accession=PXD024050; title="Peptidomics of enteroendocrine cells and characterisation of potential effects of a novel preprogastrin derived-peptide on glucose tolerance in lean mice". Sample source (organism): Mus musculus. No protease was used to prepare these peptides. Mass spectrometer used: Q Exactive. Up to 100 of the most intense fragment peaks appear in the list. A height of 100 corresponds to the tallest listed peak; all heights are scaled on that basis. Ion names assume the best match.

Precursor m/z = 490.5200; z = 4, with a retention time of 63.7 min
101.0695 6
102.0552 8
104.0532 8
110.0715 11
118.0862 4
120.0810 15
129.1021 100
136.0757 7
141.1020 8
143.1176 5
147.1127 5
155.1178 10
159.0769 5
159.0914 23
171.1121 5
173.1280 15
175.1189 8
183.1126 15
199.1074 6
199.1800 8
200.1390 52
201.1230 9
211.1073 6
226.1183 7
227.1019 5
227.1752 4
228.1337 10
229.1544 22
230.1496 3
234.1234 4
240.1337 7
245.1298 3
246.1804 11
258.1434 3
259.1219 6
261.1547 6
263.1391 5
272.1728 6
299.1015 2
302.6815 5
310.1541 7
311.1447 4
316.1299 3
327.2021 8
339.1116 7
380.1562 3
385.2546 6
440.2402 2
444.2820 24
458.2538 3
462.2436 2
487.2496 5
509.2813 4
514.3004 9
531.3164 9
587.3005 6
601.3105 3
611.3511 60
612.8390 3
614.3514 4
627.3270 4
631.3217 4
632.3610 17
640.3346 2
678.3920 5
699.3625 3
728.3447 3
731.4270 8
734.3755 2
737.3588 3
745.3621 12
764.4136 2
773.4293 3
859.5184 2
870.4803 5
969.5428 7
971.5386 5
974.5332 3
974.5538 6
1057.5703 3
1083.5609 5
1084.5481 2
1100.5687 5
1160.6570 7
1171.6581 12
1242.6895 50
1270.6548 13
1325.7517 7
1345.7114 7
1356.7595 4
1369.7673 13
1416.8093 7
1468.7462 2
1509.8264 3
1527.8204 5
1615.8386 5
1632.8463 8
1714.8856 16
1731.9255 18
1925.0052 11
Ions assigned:
200.1390: a2
444.2820: y4
159.0914: immonium W
229.1544: y2-NH3
1731.9255: y15
632.3610: y6
1714.8856: y15-NH3
246.1804: y2
228.1337: b2
531.3164: y5
731.4270: y7
327.2021: int PTK
102.0552: immonium E
1160.6570: y11
1416.8093: y13
211.1073: b2-NH3
101.0695: immonium Q
974.5538: y9
1527.8204: y14-H2O
614.3514: y6-H2O
118.0862: y1
773.4293: y14++
764.4136: y14-H2O++
859.5184: y8
Sequence: NLWEKQSVDKVTSPTKV
Conf.: confident
Mods: none
Calculated mass: 1958.0473 Da
Mass error: +1.8 ppm
Matched intensity: 30%
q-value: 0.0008
Protein's organism: Mus musculus
Measured neutral mass: 1958.051 Da